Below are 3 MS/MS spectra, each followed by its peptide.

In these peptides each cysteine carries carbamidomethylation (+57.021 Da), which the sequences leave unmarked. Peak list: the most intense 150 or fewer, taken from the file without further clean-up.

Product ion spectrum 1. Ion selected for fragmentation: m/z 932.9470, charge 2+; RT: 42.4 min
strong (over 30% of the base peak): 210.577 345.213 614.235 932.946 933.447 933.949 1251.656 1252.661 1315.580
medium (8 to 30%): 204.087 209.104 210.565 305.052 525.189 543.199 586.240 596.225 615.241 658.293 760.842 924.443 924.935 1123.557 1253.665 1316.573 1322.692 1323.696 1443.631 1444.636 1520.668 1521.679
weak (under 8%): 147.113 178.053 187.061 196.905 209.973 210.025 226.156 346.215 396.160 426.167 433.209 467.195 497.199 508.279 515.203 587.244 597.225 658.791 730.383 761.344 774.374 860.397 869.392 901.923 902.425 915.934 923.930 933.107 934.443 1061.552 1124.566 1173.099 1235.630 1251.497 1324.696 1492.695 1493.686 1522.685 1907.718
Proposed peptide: SCGTHAPYMRPVYPTK
Confidence: probable, 90%
Lower-ranked matches: n/a
Organism: Mus musculus
Order taken from the database: S1-T4, P7-V12, P14-T15
Assignments: 147.113 -> y_1, 209.104 -> HA internal, 345.213 -> y_3, 346.215 -> y_3 M+1, 508.279 -> y_4, 515.203 -> a_5, 525.189 -> b_5-H2O, 543.199 -> b_5, 586.240 -> a_6, 587.244 -> a_6 M+1, 596.225 -> b_6-H2O, 597.225 -> b_6-H2O M+1, 614.235 -> b_6, 615.241 -> b_6 M+1, 730.383 -> y_12++, 760.842 -> b_13++, 761.344 -> b_13++ M+1, 932.946 -> prec++, 933.447 -> prec++ M+1, 933.949 -> prec++ M+2, 934.443 -> prec++ M+3, 1251.656 -> y_10, 1252.661 -> y_10 M+1, 1253.665 -> y_10 M+2, 1322.692 -> y_11, 1323.696 -> y_11 M+1, 1324.696 -> y_11 M+2, 1520.668 -> b_13, 1521.679 -> b_13 M+1, 1522.685 -> b_13 M+2

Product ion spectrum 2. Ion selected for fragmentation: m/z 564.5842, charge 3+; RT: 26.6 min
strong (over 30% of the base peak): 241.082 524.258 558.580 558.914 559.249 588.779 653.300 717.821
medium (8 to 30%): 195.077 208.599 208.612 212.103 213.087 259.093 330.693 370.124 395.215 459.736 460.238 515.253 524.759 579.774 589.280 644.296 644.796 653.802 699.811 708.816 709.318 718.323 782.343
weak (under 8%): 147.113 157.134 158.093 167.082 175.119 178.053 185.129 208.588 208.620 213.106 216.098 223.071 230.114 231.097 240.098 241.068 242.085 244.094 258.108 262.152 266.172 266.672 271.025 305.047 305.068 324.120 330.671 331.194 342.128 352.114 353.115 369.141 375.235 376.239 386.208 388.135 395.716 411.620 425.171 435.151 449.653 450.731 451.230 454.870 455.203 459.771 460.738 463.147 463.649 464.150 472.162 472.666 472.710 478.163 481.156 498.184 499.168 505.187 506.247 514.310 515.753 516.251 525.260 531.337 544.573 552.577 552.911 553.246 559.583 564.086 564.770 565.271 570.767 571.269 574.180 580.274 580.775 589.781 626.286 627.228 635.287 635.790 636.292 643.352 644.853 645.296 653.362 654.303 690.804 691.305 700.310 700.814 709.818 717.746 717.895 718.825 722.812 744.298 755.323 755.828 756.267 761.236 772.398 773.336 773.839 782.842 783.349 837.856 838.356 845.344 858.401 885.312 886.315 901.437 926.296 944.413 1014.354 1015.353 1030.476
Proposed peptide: QEEEEEEEERLSR
Confidence: secure, 99%
Lower-ranked matches: n/a
Organism: Mus musculus
Order taken from the database: none
Assignments: 158.093 -> y_1-NH3, 175.119 -> y_1, 230.114 -> a_2, 231.097 -> EE-CO internal, 240.098 -> b_2-H2O, 241.082 -> b_2-NH3, 242.085 -> b_2-NH3 M+1, 258.108 -> b_2, 259.093 -> EE internal, 262.152 -> y_2, 266.172 -> y_4++, 266.672 -> y_4++ M+1, 330.693 -> y_5++, 331.194 -> y_5++ M+1, 369.141 -> b_3-H2O, 370.124 -> b_3-NH3, 375.235 -> y_3, 376.239 -> y_3 M+1, 386.208 -> y_6-H2O++, 388.135 -> EEE internal, 395.215 -> y_6++, 395.716 -> y_6++ M+1, 450.731 -> y_7-H2O++, 451.230 -> y_7-H2O++ M+1, 459.736 -> y_7++, 460.238 -> y_7++ M+1, 460.738 -> y_7++ M+2, 498.184 -> b_4-H2O, 499.168 -> b_4-NH3, 514.310 -> y_4-NH3, 515.253 -> y_8-H2O++, 515.753 -> y_8-H2O++ M+1, 516.251 -> y_8-H2O++ M+2, 524.258 -> y_8++, 524.759 -> y_8++ M+1, 525.260 -> y_8++ M+2, 531.337 -> y_4, 558.580 -> prec-H2O+++, 558.914 -> prec-H2O+++ M+1, 559.249 -> prec-H2O+++ M+2, 559.583 -> prec-H2O+++ M+3, 579.774 -> y_9-H2O++, 580.274 -> y_9-H2O++ M+1, 580.775 -> y_9-H2O++ M+2, 588.779 -> y_9++, 589.280 -> y_9++ M+1, 589.781 -> y_9++ M+2, 627.228 -> b_5-H2O, 643.352 -> y_5-NH3, 644.296 -> y_10-H2O++, 644.796 -> y_10-H2O++ M+1, 645.296 -> y_10-H2O++ M+2, 653.300 -> y_10++, 653.802 -> y_10++ M+1, 654.303 -> y_10++ M+2, 708.816 -> y_11-H2O++, 709.318 -> y_11-H2O++ M+1, 709.818 -> y_11-H2O++ M+2, 717.821 -> y_11++, 718.323 -> y_11++ M+1, 718.825 -> y_11++ M+2, 756.267 -> b_6-H2O, 772.398 -> y_6-NH3, 773.336 -> y_12-H2O++, 773.839 -> y_12-H2O++ M+1, 782.343 -> y_12++, 782.842 -> y_12++ M+1, 783.349 -> y_12++ M+2, 885.312 -> b_7-H2O, 886.315 -> b_7-H2O M+1, 901.437 -> y_7-NH3, 1014.354 -> b_8-H2O, 1015.353 -> b_8-H2O M+1, 1030.476 -> y_8-NH3

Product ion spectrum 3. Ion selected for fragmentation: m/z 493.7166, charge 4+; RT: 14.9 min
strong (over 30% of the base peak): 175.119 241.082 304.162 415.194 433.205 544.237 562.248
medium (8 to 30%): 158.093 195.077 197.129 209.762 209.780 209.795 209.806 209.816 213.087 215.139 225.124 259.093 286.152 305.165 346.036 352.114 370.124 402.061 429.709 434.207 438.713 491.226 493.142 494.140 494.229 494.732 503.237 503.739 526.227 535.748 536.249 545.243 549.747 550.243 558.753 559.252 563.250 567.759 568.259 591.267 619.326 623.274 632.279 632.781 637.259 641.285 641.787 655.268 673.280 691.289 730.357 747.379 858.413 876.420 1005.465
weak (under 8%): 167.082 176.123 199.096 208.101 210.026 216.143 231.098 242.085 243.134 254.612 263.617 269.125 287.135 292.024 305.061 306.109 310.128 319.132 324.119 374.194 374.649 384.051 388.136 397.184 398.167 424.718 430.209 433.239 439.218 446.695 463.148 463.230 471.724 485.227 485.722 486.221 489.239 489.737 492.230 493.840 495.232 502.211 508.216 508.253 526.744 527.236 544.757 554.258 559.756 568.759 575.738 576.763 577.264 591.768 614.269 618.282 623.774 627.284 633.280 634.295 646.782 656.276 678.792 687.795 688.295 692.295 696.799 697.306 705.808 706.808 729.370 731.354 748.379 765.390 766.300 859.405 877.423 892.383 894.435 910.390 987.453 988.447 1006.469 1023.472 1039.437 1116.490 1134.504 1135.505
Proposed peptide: ELEHKQEEEEEEEER
Confidence: secure, 99%
Lower-ranked matches: n/a
Organism: Mus musculus
Order taken from the database: E1-L2, E3-Q6
Assignments: 158.093 -> y_1-NH3, 175.119 -> y_1, 176.123 -> y_1 M+1, 208.101 -> y_3-H2O++, 215.139 -> a_2, 216.143 -> a_2 M+1, 225.124 -> b_2-H2O, 231.098 -> EE-CO internal, 241.082 -> EE-H2O internal, 242.085 -> EE-H2O internal M+1, 243.134 -> b_2, 259.093 -> EE internal, 286.152 -> y_2-H2O, 287.135 -> y_2-NH3, 304.162 -> y_2, 305.165 -> y_2 M+1, 370.124 -> EEE-H2O internal, 374.194 -> b_6-H2O++, 388.136 -> EEE internal, 415.194 -> y_3-H2O, 433.205 -> y_3, 434.207 -> y_3 M+1, 438.713 -> b_7-H2O++, 439.218 -> b_7-H2O++ M+1, 491.226 -> b_4-H2O, 492.230 -> b_4-H2O M+1, 503.237 -> b_8-H2O++, 503.739 -> b_8-H2O++ M+1, 544.237 -> y_4-H2O, 545.243 -> y_4-H2O M+1, 562.248 -> y_4, 563.250 -> y_4 M+1, 567.759 -> b_9-H2O++, 568.259 -> b_9-H2O++ M+1, 568.759 -> b_9-H2O++ M+2, 576.763 -> b_9++, 577.264 -> b_9++ M+1, 619.326 -> b_5-H2O, 632.279 -> b_10-H2O++, 632.781 -> b_10-H2O++ M+1, 633.280 -> b_10-H2O++ M+2, 641.285 -> b_10++, 641.787 -> b_10++ M+1, 673.280 -> y_5-H2O, 691.289 -> y_5, 692.295 -> y_5 M+1, 696.799 -> b_11-H2O++, 697.306 -> b_11-H2O++ M+1, 705.808 -> b_11++, 747.379 -> b_6-H2O, 748.379 -> b_6-H2O M+1, 765.390 -> b_6, 876.420 -> b_7-H2O, 877.423 -> b_7-H2O M+1, 894.435 -> b_7, 1005.465 -> b_8-H2O, 1006.469 -> b_8-H2O M+1, 1023.472 -> b_8, 1134.504 -> b_9-H2O, 1135.505 -> b_9-H2O M+1

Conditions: The sample was sourced from Mus musculus. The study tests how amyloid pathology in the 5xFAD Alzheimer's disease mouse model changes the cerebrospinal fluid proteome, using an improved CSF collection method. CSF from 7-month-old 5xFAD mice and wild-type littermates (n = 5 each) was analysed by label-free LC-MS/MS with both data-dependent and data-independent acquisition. The sample: material: cerebrospinal fluid. Proteolysis was carried out with trypsin. Acquisition: HCD on Q Exactive HF.